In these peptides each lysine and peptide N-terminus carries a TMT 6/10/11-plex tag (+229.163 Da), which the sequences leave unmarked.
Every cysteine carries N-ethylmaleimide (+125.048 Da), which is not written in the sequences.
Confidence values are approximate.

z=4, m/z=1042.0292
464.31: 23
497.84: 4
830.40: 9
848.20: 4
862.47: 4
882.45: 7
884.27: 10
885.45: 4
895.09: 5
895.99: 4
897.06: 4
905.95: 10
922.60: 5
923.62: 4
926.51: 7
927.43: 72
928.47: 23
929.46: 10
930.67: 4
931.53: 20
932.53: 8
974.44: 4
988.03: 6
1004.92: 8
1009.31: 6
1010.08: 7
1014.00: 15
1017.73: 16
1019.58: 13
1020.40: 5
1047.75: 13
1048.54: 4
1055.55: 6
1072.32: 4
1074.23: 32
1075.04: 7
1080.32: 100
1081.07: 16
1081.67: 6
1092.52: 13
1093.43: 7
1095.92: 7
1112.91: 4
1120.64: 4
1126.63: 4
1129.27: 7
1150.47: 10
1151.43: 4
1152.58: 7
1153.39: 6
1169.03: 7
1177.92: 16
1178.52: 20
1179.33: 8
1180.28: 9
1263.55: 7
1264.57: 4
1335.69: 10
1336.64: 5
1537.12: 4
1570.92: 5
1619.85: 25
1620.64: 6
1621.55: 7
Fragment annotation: y(4) (830.40), y(5) (927.43), y(5)²⁺ (464.31), y(7) (1126.63), y(14)²⁺ (905.95), y(19)²⁺ (1152.58), b(7) (1092.52), b(16)²⁺ (1120.64), b(17)²⁺ (1178.52), b(24)³⁺ (1014.00), b(26)³⁺ (1080.32), b(5)-H2O (862.47), b(7)-H3PO4²⁺ (497.84), b(12)-H3PO4²⁺ (882.45), b(17)-H3PO4²⁺ (1129.27), b(25)-H3PO4³⁺ (1004.92), b(26)-H3PO4²⁺ (1570.92), b(26)-H3PO4³⁺ (1047.75), b(26)-H2O³⁺ or b(7)-H2O (1074.23), precursor-H3PO4⁴⁺ (1017.73), y(5) isotope (928.47), b(7) isotope (1093.43)
Best candidate: RLS[Phospho]LTPDPEKGEPPALDPESQGGEAQPPECK, low; alternatively RLSLT[Phospho]PDPEKGEPPALDPESQGGEAQPPECK, very low
Species: Mus musculus; Measured neutral mass: 4164.088 Da

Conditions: Organism: Mus musculus. Digestion enzyme: trypsin. Instrument and fragmentation method: LTQ Orbitrap Velos, CID. Expect fragment mass errors of up to 0.5 m/z.